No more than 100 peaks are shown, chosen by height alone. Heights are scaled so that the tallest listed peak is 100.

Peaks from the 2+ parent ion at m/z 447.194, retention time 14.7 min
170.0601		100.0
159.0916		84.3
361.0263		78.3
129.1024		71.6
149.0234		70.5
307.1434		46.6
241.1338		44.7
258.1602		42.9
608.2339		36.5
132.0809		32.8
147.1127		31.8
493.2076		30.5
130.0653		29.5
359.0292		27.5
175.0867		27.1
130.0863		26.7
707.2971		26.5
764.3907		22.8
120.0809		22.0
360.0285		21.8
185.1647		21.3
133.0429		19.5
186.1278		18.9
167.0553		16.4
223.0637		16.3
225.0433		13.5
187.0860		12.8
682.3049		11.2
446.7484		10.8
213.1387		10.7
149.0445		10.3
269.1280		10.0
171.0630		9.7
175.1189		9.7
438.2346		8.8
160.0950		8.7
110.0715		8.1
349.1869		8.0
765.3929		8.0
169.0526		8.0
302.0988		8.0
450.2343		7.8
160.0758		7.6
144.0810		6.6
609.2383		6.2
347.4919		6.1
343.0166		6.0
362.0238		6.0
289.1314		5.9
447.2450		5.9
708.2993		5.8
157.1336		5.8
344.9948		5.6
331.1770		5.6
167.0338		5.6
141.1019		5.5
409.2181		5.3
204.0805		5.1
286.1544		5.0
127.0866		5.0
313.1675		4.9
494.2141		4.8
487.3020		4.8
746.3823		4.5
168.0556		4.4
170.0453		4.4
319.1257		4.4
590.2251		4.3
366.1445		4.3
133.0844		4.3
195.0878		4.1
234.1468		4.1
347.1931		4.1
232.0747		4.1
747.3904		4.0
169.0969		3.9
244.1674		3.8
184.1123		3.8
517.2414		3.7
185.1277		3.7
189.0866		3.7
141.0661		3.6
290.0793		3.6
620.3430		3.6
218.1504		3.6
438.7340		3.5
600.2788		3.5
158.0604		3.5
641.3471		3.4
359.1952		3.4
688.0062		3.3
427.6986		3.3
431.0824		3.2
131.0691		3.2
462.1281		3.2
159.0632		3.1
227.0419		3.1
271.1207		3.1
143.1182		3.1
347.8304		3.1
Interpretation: WVDGEC[Carbamidomethyl]K (high, 99%)
PTMs: carbamidomethylation on C6 | Theoretical neutral mass: 892.3749 Da | Matched intensity: 34% | Cleavages seen: 5 of 6 | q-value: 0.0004 | Order not fixed by the main ion series: G4-E5
Interpreted peaks:
147.1127: y1
307.1434: y2
493.2076: y4
608.2339: y5
707.2971: y6
286.1544: b2
129.1024: y1-H2O
130.0863: y1-NH3
289.1314: y2-H2O
590.2251: y5-H2O
258.1602: a2
302.0988: internal-DGE
462.1281: internal-DGEC[Carbamidomethyl]
133.0429: C(cam) immonium
159.0916: W immonium
160.0950: W immonium 13C
494.2141: y4 13C
609.2383: y5 13C
708.2993: y6 13C

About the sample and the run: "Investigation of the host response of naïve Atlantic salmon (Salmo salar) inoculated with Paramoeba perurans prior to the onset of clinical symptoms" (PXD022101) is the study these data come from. The sample was taken from Salmo salar. Proteins were subjected to digestion with trypsin. Instrument used: Q Exactive. Fragmentation used: HCD.